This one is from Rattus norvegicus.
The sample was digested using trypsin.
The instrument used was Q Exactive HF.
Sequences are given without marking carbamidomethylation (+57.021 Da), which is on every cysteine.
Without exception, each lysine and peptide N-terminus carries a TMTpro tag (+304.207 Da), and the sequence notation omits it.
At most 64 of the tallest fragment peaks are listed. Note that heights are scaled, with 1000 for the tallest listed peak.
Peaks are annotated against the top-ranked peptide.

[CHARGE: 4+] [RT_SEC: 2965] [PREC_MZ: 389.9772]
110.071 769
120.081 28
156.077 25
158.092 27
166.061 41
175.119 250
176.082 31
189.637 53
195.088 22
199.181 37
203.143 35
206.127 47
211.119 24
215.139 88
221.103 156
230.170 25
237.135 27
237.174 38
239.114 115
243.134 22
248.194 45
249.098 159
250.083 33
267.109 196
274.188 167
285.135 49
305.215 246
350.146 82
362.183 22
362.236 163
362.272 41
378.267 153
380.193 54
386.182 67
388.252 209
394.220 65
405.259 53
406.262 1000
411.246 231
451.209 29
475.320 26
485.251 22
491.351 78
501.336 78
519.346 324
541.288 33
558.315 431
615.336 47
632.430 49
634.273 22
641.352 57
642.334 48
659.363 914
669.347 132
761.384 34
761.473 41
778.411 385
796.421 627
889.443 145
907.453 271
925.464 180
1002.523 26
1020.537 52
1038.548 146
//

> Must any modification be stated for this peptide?
No, none.

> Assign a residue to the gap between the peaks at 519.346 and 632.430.
Spacing 113.084 -> leucine or isoleucine (L/I), residue mass 113.084.

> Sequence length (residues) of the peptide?
10 residues long.

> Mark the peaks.
y1+ +R = 175.119, y2+ +V = 274.188, y3+ +H = 411.246, y3++ = 206.127, y4+ +F = 558.315, y5+ +T = 659.363, y6+ +H = 796.421, y7+ +E = 925.464, y8+ +L = 1038.548, b1+ +T = 406.262, b2+ +I = 519.346, b3+ +L = 632.430, b4+ +E = 761.473, y1-NH3+ = 158.092, y3-NH3+ = 394.220, y4-NH3+ = 541.288, y5-H2O+ = 641.352, y5-NH3+ = 642.334, y6-H2O+ = 778.411, y7-H2O+ = 907.453, y8-H2O+ = 1020.537, b2-H2O+ = 501.336, a1+ = 378.267, a2+ = 491.351, int(HT-CO) = 211.119, int(LE-CO) = 215.139, int(HT-H2O) = 221.103, int(HV) = 237.135, int(HT) = 239.114, int(LE) = 243.134, int(EH-H2O) = 249.098, int(EH) = 267.109, int(FH) = 285.135, int(LEH-H2O) = 362.183, int(LEH) = 380.193, int(HTF) = 386.182, int(TFHV) = 485.251, imm(H) = 110.071, imm(F) = 120.081, whole tag = 305.215

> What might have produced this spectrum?
#1 TILEHTFHVR: very high

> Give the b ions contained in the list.
b1, b2, b3 and b4.

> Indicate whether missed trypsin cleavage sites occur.
Zero missed sites.